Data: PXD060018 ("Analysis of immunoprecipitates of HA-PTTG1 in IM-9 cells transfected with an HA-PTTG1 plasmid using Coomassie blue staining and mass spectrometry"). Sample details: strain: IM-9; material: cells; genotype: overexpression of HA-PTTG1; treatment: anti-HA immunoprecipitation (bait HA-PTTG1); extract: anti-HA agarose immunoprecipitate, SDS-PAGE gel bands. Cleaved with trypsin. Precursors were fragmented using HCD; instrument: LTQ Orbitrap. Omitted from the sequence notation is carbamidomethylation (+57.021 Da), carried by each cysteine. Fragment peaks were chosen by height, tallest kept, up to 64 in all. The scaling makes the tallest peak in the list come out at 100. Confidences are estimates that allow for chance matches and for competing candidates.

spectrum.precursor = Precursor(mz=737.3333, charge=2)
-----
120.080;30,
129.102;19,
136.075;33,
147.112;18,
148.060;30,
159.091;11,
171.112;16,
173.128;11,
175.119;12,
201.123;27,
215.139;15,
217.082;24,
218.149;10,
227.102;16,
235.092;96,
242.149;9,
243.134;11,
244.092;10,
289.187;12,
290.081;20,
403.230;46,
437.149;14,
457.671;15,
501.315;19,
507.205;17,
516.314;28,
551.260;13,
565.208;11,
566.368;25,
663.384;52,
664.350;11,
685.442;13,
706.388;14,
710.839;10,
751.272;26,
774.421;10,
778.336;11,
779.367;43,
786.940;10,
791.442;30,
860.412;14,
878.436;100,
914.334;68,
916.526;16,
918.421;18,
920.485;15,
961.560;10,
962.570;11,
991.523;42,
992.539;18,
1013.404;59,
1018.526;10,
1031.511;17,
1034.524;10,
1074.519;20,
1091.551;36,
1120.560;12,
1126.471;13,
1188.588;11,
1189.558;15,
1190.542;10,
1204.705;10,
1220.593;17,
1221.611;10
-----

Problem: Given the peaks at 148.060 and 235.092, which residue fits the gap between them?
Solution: gap=87.032; residue=serine (S); residue mass=87.032

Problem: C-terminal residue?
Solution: The residue is glutamate (E).

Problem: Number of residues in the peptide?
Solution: The peptide has 12 residues.

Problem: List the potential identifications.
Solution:
- CEFQDAYVLLSE, probability 0.99

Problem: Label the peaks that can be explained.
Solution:
immonium F 120.080
immonium Y 136.075
y1 148.060
y2-H2O 217.082
y2 235.092
b2 290.081
b3 437.149
b4 565.208
b6 751.272
b7 914.334
b8 1013.404

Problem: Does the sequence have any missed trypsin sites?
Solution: No, none.

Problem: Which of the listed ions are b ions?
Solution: b2, b3, b4, b6, b7 and b8.